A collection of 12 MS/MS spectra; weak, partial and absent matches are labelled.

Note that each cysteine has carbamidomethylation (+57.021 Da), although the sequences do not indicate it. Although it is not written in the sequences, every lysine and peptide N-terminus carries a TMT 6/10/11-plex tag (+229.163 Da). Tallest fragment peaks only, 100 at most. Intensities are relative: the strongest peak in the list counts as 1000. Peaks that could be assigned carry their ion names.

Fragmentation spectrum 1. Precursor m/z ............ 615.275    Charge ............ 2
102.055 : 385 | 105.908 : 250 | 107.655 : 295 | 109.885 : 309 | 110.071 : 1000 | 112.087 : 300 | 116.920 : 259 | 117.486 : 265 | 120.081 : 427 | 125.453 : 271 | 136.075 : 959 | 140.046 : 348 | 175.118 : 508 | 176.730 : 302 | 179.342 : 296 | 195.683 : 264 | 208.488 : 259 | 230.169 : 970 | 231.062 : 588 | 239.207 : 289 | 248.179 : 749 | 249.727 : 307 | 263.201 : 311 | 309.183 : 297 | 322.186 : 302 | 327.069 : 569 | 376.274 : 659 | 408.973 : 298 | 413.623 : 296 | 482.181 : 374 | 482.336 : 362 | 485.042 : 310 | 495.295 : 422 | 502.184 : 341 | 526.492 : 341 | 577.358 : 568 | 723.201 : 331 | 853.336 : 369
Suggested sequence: no peptide assigned

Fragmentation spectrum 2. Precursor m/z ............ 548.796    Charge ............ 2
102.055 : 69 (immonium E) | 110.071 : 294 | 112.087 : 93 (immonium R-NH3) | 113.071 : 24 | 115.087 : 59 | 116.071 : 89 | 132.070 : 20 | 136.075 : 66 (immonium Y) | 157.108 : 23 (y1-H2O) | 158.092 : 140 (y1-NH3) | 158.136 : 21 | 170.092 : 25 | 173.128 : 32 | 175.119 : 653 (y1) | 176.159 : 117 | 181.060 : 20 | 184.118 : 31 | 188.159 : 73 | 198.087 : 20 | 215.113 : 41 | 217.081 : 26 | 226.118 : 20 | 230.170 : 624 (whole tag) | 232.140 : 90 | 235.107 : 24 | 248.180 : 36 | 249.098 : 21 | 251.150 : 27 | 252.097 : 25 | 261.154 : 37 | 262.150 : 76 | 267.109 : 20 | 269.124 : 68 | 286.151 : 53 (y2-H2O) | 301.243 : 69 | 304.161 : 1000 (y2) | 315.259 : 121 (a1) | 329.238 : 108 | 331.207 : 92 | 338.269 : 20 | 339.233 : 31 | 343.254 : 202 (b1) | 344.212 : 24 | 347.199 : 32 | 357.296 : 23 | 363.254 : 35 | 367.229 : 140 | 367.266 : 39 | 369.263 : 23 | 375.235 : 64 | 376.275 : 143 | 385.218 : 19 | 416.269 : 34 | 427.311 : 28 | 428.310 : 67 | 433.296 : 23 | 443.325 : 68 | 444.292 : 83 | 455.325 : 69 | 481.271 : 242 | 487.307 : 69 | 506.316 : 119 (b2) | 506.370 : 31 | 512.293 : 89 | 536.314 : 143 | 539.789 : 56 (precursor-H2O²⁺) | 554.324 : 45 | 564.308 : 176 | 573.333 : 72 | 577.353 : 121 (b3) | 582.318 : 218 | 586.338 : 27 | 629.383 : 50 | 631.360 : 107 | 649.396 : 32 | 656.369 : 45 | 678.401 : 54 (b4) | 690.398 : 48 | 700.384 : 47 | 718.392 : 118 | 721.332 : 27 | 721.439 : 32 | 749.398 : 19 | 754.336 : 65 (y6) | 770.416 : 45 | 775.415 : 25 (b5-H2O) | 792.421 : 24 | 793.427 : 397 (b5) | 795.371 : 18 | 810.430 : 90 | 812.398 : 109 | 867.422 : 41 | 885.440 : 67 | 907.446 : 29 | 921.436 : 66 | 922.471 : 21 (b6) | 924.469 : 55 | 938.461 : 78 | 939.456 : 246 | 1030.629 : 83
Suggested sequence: LYATDER 0.70

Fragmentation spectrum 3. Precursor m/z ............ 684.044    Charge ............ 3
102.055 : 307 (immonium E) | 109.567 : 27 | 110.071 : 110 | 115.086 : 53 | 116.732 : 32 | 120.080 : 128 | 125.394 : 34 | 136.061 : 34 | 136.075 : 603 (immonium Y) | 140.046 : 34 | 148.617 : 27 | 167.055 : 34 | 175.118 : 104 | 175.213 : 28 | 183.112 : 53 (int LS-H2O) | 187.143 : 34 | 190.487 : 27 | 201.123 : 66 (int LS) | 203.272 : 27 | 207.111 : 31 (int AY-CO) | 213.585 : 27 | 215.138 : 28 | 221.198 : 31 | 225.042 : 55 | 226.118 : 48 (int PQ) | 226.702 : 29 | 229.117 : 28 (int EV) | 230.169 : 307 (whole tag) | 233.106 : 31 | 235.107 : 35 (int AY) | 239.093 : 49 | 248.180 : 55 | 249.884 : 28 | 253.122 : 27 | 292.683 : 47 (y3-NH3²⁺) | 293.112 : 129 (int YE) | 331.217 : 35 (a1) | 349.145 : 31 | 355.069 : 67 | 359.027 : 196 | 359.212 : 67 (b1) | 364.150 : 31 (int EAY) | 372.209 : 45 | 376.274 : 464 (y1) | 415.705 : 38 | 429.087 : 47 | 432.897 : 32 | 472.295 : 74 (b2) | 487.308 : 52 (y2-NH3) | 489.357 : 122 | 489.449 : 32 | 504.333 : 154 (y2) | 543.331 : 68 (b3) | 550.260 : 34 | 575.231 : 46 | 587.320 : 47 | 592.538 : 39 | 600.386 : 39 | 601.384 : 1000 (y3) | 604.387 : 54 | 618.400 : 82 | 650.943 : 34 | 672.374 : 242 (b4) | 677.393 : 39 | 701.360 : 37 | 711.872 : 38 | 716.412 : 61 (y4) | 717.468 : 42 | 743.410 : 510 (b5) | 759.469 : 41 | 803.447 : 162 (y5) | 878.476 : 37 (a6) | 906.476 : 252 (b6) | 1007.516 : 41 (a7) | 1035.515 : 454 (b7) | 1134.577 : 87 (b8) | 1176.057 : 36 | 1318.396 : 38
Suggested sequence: EIAEAYEVLSDPQK 0.99
Modified residues: only the fixed ones
Monoisotopic mass: 2049.1036 Da
Explained intensity: 70%
Backbone bonds with an ion: 13 of 13

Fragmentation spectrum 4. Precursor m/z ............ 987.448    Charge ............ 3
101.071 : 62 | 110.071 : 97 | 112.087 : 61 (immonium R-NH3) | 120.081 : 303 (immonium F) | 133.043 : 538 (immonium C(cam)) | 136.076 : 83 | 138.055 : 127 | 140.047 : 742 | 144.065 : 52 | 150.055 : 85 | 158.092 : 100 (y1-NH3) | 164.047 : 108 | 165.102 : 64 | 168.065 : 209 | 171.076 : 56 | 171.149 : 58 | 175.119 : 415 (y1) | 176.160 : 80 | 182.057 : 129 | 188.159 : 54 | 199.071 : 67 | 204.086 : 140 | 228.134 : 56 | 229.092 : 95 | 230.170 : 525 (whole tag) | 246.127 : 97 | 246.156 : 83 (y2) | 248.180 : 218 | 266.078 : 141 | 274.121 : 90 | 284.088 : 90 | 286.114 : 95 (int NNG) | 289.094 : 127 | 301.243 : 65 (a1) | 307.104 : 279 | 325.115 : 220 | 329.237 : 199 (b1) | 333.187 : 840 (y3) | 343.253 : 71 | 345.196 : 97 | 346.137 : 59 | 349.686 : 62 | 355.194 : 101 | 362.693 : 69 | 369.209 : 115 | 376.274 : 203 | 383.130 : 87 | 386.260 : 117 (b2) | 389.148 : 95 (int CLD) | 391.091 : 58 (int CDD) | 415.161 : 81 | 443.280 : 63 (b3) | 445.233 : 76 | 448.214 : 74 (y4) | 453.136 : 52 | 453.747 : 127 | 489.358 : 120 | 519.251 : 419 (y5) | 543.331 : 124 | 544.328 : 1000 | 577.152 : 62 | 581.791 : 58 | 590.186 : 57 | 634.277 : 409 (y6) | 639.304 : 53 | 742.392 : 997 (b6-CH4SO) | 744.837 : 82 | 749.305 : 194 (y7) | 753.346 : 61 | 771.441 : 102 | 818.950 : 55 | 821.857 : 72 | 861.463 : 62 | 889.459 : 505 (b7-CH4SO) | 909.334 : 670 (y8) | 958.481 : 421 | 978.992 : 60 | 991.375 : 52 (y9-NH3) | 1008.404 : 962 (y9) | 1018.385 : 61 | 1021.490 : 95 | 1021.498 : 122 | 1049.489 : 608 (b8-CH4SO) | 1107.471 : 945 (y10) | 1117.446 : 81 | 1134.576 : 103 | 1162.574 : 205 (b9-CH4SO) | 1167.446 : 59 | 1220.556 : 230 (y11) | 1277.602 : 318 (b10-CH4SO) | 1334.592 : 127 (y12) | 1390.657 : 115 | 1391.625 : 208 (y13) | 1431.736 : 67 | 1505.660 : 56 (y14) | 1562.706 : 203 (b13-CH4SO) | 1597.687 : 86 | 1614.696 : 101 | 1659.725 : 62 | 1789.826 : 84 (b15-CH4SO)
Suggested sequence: VGGM(ox)TDFCLDNNGNIVVCDDADSAR 0.85
Modified residues: oxidation on M4
Monoisotopic mass: 2959.2949 Da
Explained intensity: 57%
Backbone bonds with an ion: 17 of 24

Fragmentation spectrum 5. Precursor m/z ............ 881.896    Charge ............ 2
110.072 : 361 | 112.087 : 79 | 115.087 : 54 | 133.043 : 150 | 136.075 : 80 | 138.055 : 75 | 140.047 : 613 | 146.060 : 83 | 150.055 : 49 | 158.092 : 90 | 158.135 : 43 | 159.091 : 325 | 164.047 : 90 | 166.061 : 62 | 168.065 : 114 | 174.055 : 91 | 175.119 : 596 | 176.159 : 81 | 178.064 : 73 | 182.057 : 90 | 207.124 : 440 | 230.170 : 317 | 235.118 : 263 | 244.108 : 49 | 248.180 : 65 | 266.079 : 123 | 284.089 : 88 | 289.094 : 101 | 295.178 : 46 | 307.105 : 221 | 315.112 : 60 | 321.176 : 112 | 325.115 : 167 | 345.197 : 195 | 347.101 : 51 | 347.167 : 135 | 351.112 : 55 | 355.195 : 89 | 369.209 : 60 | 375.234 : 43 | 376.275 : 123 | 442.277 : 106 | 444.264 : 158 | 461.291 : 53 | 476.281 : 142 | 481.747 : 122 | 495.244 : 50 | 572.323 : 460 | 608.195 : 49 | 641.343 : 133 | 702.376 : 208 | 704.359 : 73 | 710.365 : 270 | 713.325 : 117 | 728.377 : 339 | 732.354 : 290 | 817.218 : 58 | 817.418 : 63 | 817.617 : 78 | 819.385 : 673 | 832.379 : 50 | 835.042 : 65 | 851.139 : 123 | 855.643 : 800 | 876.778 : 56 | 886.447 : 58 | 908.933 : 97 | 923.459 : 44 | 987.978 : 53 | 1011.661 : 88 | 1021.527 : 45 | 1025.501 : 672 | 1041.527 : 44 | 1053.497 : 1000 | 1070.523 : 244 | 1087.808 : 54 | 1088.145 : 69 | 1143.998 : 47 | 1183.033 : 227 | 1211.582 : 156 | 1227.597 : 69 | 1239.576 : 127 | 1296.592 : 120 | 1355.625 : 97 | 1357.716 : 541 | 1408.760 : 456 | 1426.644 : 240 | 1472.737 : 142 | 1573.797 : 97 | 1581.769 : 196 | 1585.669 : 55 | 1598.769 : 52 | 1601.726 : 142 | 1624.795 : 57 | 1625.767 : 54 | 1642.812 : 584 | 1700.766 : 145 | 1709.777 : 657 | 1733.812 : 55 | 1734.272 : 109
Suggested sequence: not identified

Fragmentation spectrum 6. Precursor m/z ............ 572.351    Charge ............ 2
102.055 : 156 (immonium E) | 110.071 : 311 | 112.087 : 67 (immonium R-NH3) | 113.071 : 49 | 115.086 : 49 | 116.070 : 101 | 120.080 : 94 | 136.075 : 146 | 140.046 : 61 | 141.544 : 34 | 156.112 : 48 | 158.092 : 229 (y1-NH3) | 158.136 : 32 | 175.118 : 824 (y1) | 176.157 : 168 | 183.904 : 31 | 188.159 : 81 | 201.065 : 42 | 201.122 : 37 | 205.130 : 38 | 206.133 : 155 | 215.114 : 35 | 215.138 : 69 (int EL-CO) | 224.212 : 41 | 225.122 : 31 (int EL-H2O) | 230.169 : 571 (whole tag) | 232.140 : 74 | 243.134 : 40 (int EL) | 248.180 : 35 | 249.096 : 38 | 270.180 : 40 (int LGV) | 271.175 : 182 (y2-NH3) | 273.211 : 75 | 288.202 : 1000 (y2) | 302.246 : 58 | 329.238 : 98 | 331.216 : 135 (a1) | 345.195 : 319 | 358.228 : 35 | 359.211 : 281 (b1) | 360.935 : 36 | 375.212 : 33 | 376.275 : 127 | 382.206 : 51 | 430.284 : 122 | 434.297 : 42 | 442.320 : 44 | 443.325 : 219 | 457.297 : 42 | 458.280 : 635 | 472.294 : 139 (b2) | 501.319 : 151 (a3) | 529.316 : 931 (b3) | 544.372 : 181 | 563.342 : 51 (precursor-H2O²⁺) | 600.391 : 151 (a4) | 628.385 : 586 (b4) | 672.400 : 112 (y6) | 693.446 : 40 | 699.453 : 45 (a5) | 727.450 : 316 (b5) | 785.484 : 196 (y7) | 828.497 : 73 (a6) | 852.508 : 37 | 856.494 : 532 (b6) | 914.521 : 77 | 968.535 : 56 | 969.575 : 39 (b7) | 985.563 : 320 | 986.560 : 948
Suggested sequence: ELGVVELR 0.90
Modified residues: only the fixed ones
Monoisotopic mass: 1142.6862 Da
Explained intensity: 57%
Backbone bonds with an ion: 7 of 7

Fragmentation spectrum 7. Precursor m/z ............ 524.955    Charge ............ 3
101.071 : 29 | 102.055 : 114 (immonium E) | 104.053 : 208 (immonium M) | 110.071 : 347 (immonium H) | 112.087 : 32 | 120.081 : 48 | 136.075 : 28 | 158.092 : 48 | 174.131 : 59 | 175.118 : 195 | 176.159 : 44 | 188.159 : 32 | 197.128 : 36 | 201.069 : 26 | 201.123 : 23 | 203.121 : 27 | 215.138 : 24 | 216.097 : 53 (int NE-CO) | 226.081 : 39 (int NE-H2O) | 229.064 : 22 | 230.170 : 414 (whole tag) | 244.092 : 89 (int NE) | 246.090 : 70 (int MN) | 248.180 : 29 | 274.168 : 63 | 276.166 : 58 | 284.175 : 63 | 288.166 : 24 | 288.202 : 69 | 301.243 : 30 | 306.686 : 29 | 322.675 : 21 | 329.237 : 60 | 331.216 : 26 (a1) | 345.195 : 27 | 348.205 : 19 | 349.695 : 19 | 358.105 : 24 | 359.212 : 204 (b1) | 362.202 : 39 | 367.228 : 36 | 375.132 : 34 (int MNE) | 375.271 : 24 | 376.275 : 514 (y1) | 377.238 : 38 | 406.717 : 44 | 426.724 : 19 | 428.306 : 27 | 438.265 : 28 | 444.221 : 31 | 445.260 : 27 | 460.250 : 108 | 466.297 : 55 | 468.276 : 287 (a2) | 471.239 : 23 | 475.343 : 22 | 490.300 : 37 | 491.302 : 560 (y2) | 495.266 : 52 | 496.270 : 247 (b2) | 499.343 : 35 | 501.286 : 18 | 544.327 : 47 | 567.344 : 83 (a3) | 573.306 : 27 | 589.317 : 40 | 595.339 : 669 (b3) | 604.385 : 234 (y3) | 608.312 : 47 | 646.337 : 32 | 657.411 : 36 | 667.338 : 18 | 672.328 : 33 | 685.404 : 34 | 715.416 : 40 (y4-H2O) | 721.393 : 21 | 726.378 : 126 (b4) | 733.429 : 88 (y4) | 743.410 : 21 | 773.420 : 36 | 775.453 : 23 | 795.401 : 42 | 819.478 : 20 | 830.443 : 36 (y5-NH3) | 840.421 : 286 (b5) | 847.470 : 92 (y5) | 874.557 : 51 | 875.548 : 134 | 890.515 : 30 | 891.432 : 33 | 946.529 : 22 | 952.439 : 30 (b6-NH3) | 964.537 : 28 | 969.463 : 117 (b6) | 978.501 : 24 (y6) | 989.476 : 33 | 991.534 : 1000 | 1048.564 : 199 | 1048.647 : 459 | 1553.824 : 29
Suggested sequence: EHVMNEIDK 0.99
Modified residues: only the fixed ones
Monoisotopic mass: 1571.8383 Da
Explained intensity: 54%
Backbone bonds with an ion: 8 of 8

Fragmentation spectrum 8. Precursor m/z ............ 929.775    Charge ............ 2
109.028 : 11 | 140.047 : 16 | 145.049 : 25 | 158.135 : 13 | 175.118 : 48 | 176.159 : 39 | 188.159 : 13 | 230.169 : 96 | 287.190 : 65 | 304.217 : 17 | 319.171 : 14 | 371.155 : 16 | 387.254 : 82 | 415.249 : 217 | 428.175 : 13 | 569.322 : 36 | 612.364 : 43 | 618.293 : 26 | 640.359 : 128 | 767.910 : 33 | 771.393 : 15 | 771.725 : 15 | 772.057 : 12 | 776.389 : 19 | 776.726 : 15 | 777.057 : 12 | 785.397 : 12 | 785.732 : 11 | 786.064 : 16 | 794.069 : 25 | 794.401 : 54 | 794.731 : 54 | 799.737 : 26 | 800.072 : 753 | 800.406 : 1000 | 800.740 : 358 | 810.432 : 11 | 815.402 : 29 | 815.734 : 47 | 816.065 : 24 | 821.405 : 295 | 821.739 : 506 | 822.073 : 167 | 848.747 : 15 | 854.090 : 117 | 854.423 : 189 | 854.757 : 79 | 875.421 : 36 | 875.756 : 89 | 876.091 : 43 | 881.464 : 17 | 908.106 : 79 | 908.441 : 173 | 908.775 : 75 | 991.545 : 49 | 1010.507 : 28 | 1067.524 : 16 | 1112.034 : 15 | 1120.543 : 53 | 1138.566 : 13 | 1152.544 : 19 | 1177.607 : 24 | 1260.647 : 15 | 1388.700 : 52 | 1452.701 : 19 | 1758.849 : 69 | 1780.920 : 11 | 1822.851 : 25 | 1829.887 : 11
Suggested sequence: unidentified

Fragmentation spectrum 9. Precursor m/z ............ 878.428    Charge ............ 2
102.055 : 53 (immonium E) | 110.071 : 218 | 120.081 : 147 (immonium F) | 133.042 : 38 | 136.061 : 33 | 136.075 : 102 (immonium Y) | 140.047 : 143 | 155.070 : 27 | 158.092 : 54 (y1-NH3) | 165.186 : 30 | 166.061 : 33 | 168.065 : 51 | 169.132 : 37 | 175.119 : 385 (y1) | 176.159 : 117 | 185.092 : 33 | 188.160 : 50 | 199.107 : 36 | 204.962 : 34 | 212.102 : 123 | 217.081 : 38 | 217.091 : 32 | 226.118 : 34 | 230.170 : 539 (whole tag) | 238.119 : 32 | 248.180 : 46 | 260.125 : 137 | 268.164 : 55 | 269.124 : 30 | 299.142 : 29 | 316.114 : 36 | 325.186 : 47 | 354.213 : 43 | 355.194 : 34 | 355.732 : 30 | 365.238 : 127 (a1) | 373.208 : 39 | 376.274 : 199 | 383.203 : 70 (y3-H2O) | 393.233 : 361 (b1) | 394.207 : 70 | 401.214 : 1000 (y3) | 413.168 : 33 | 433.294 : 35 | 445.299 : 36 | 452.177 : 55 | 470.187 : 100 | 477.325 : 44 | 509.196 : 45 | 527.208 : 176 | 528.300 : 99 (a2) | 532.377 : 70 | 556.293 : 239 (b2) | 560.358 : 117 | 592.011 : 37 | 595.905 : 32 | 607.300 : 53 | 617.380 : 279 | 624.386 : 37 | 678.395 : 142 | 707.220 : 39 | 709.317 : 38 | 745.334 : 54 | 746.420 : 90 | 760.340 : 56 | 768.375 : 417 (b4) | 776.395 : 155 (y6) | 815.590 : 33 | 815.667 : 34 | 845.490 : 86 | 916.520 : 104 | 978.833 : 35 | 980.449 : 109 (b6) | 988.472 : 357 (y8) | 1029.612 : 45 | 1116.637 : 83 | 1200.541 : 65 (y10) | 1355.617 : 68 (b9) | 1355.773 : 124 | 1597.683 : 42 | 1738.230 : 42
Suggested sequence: YYPDPDIFDPER 0.55

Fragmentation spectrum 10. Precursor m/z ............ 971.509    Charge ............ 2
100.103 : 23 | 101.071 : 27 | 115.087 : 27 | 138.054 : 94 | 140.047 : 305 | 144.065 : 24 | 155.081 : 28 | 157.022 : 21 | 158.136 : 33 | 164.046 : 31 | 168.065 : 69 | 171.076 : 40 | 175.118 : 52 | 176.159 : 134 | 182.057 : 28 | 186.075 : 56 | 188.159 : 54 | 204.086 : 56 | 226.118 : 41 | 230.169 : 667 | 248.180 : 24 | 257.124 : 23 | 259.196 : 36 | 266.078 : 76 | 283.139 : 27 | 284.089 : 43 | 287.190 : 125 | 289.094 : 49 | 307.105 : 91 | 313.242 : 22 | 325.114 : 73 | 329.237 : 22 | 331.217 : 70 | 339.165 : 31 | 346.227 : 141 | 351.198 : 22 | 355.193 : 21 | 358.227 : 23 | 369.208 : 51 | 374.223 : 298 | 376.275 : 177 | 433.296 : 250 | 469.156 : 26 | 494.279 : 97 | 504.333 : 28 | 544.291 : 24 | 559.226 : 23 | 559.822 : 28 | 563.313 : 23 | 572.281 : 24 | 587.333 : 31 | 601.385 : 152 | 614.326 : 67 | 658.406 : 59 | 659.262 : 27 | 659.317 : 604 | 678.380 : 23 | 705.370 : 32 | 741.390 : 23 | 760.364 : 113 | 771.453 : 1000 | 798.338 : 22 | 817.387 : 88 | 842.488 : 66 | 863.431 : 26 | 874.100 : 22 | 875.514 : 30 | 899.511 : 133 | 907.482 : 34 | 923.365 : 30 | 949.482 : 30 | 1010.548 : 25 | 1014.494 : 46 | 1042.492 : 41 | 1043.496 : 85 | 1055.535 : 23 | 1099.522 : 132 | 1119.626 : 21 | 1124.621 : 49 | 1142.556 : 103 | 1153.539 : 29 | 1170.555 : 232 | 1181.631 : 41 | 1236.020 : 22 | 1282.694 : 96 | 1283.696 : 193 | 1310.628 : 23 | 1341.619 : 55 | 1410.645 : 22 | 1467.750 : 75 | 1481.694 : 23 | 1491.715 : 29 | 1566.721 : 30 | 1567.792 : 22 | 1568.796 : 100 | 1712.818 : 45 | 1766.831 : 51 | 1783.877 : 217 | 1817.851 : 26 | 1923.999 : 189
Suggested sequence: unknown

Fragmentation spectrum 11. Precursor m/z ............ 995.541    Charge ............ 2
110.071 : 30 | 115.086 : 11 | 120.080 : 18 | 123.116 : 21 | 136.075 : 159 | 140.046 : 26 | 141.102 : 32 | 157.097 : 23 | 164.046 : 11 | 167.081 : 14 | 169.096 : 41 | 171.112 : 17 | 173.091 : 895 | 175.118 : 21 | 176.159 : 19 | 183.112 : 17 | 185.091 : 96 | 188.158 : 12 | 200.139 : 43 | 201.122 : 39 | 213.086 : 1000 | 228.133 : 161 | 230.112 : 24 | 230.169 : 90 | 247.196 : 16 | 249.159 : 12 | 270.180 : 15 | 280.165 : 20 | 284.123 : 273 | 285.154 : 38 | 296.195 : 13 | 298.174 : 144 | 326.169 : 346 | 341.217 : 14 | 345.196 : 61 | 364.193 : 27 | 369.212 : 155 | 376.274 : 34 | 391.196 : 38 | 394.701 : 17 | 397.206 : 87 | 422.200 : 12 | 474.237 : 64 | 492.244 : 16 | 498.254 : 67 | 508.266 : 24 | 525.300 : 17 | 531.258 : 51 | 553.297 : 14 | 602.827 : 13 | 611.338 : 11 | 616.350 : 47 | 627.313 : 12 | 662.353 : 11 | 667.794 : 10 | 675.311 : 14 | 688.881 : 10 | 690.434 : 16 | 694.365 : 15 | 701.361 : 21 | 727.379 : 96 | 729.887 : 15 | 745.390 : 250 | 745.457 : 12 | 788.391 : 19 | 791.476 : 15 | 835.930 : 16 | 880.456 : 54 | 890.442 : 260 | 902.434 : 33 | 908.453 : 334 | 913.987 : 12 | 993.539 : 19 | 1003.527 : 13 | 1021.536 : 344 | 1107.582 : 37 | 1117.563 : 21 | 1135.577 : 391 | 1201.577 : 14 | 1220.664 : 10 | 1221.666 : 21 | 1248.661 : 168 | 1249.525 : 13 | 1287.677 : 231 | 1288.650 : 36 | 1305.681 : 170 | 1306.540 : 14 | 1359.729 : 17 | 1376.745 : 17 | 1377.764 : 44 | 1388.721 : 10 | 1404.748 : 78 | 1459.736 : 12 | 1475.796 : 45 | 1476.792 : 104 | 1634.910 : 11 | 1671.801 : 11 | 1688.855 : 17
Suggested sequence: unidentified

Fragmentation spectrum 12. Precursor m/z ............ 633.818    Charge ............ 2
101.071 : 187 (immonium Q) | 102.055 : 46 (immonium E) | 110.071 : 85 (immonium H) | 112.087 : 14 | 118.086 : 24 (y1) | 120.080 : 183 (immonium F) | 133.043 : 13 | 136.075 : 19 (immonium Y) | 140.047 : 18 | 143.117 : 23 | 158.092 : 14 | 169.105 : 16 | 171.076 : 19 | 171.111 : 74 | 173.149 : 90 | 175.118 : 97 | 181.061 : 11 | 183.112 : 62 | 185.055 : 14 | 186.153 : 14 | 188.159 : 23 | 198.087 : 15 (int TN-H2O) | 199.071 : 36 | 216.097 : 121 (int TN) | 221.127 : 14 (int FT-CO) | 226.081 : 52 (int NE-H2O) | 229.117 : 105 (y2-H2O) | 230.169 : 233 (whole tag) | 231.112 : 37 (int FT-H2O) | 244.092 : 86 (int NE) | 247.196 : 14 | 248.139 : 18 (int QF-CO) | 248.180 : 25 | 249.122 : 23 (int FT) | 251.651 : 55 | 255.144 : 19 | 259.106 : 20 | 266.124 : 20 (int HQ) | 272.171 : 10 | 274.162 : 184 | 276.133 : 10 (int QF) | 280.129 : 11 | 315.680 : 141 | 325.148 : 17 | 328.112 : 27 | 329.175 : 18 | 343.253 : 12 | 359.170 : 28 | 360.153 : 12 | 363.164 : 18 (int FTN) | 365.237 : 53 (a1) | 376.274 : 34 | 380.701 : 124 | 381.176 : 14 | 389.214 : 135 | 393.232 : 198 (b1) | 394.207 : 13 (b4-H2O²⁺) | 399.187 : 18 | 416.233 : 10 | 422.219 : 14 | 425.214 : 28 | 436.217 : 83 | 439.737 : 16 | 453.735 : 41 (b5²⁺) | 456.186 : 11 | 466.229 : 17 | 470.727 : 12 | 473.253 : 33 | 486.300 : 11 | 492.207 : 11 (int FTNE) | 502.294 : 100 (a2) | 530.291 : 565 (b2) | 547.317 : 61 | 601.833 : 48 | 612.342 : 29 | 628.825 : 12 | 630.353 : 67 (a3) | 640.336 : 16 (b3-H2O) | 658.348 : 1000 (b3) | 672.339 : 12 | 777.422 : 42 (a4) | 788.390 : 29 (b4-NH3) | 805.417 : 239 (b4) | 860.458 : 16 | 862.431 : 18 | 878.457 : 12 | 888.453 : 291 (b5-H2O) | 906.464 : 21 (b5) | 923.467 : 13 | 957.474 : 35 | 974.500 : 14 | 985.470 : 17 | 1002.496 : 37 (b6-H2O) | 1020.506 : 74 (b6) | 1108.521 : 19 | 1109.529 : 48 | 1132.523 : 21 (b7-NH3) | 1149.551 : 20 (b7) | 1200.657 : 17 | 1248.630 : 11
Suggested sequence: YHQFTNEV 0.85
Modified residues: only the fixed ones
Monoisotopic mass: 1265.6243 Da
Explained intensity: 67%
Backbone bonds with an ion: 7 of 7

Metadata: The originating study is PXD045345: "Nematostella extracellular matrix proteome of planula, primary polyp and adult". This one is from Nematostella vectensis. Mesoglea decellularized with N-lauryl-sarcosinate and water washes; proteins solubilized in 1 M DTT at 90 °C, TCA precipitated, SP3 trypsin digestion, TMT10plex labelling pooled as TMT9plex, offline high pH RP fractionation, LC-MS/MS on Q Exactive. Digestion was done with trypsin. The instrument in this experiment was Q Exactive.